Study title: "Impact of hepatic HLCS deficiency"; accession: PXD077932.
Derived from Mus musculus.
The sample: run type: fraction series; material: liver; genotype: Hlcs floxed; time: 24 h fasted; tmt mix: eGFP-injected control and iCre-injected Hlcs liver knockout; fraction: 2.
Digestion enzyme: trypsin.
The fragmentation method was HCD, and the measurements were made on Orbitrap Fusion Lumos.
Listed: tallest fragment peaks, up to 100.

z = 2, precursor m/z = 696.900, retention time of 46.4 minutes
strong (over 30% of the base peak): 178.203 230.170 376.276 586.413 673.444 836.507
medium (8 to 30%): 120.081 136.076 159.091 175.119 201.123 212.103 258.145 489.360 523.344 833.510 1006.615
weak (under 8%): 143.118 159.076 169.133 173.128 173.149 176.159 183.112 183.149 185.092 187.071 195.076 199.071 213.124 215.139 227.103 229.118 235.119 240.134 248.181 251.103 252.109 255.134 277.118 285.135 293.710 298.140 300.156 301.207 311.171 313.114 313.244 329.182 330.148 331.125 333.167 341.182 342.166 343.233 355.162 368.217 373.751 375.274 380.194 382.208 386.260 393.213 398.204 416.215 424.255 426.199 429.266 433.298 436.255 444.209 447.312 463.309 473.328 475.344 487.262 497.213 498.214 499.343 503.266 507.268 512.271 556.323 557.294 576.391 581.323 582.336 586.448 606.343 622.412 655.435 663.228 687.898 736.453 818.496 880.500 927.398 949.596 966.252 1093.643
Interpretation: ADLSGLYSPIK[+229.1629] - confident
PTMs: a TMT 6/10/11-plex tag on K11
Calculated mass: 1391.7863 Da
Explained intensity: 58%
Bond coverage: 9 of 10
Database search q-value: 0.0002
From protein: Apolipoprotein B-100 (Apob, E9Q414)
Residues: 2014-2024
Species: Mus musculus
Annotated peaks: 376.276 [y1], 489.360 [y2], 586.413 [y3], 673.444 [y4], 836.507 [y5], 949.596 [y6], 1006.615 [y7], 1093.643 [y8], 187.071 [b2], 300.156 [b3], 444.209 [b5], 557.294 [b6], 655.435 [y4-H2O], 818.496 [y5-H2O], 426.199 [b5-H2O], 159.076 [a2], 416.215 [a5], 687.898 [precursor-H2O²⁺], 173.128 [internal LS-CO], 183.112 [internal LS-H2O], 185.092 [internal SP], 201.123 [internal LS], 229.118 [internal DL], 240.134 [internal LSG-H2O], 251.103 [internal YS], 258.145 [internal LSG], 136.076 [imm. Y], 230.170 [tag ion]